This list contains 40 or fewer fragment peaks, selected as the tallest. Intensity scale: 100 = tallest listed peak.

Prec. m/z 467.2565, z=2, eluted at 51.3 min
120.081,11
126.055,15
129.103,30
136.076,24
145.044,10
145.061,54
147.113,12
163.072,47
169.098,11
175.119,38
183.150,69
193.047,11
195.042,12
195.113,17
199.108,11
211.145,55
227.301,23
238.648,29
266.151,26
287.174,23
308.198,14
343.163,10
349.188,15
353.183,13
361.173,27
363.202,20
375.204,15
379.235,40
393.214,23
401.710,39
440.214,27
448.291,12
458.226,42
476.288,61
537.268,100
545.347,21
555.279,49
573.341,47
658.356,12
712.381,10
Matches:
1) LPPAPPPTGS: very strong
Modifications: none; Chemical formula: C43H68N10O13; Theoretical neutral mass: 932.4967 Da; Precursor error: +1.8 ppm; Backbone bonds with an ion: 6 of 9; Measured neutral mass: 932.498 Da; Peptide ends: one end was not made by the enzyme; Stretches of unproven order: L1-P2, P7-T8, G9-S10
Peak annotations:
ion	m/z
y2	163.072
y4	361.173
y5	458.226
y6	555.279
b2	211.145
b3	308.198
b4	379.235
b5	476.288
b6	573.341
y2-H2O	145.061
y4-H2O	343.163
y5-H2O	440.214
y6-H2O	537.268
a2	183.150
a5	448.291
a6	545.347
internal-PA	169.098
internal-PP	195.113
internal-PT	199.108
internal-PPA	266.151
internal-PPTG	353.183
internal-PPAP	363.202
internal-PPPT	393.214

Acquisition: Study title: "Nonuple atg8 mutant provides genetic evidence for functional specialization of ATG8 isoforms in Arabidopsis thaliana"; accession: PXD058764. Sampled organism(s): Arabidopsis thaliana. Protein cleavage by trypsin. Mass spectrometer Orbitrap Exploris 480, fragmentation HCD.